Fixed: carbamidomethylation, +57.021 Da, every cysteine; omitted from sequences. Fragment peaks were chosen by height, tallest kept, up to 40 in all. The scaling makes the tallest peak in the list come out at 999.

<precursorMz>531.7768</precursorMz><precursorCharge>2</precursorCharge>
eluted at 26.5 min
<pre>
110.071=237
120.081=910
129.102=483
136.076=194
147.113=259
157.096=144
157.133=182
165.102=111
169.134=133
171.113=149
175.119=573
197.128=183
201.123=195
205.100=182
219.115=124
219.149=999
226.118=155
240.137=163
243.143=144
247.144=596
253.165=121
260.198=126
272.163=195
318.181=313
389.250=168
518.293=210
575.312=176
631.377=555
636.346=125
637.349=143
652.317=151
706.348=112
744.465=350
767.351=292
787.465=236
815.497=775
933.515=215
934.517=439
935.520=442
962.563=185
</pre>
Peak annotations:
m/z 175.119: y1 +R
m/z 652.317: y4 +WYQ
m/z 767.351: y5 +D
m/z 136.076: Y immonium
ID: [Delta:H(2)C(2)]-IRDWYQR
ID confidence: very low
Measured neutral mass: 1061.539 Da

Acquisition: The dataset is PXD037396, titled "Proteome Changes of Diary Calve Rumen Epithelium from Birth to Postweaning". This sample is of Bos taurus origin. Protease for the digest: trypsin. Instrument: Q Exactive HF; fragmentation: HCD.